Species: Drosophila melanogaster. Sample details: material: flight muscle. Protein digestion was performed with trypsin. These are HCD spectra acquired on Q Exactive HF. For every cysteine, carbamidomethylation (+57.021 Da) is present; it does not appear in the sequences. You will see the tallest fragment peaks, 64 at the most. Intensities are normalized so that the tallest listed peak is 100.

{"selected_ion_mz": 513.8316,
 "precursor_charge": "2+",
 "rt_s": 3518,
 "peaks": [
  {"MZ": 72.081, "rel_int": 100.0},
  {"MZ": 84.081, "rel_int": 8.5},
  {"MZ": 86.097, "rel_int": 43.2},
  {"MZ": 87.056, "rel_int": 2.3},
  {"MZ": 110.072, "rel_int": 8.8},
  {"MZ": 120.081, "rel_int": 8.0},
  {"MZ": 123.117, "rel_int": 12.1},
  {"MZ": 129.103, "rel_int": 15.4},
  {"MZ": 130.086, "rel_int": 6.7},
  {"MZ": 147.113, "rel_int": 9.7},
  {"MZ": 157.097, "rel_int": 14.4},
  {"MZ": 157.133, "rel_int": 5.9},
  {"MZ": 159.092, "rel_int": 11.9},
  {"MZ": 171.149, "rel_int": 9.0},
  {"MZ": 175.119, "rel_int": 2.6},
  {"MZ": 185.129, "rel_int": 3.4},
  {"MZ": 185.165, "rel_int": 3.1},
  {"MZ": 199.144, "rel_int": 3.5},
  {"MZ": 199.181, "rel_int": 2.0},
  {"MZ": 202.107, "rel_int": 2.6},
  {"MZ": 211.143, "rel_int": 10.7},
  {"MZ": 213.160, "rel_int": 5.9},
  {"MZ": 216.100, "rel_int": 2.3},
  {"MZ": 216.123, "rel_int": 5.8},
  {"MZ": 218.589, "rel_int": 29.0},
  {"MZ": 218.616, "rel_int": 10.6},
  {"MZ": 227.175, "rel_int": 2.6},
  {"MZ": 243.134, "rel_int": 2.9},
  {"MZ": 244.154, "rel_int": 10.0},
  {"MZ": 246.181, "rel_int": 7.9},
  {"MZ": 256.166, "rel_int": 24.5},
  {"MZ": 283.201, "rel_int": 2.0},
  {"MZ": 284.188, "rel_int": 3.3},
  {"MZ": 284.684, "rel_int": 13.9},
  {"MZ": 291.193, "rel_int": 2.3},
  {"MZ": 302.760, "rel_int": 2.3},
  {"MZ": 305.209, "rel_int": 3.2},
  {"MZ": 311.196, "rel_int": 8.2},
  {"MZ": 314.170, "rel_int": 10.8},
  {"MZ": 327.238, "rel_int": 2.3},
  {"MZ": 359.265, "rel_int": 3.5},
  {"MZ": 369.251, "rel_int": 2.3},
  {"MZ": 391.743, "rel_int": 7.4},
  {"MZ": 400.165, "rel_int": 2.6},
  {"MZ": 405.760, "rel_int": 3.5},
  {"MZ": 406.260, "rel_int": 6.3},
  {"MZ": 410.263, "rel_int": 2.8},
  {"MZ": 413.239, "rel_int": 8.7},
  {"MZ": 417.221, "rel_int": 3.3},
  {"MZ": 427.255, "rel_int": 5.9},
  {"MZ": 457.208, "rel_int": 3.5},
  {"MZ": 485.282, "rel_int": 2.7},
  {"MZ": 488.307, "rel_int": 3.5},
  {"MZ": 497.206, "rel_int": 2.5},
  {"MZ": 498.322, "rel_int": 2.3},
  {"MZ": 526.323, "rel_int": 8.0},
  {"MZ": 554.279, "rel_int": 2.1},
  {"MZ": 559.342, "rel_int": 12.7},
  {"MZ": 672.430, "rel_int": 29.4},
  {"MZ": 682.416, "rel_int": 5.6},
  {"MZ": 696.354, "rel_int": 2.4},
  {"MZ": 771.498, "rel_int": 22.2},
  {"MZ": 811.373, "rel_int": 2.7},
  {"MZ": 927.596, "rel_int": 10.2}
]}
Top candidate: VGVVLAEIVK [near certain]
Precursor mass error: +0.2 ppm | Explained intensity: 63% | Protein: Fasciclin-1 (Fas1, P10674) | Order not fixed by the main ion series: none
Ion assignments: {"immonium V": 72.081, "immonium K-NH3": 84.081, "immonium L/I": 86.097, "a2": 129.103, "y1-NH3": 130.086, "y1": 147.113, "b2": 157.097, "internal LA-CO": 157.133, "internal VV-CO": 171.149, "internal LA": 185.129, "internal VL-CO": 185.165, "internal VV": 199.144, "internal VL": 213.160, "internal EI": 243.134, "y2": 246.181, "b3": 256.166, "internal LAE": 314.170, "y3": 359.265, "internal GVVL": 369.251, "internal VLAE": 413.239, "internal LAEI": 427.255, "y4": 488.307, "y5": 559.342, "y6": 672.430, "y7": 771.498, "y9": 927.596}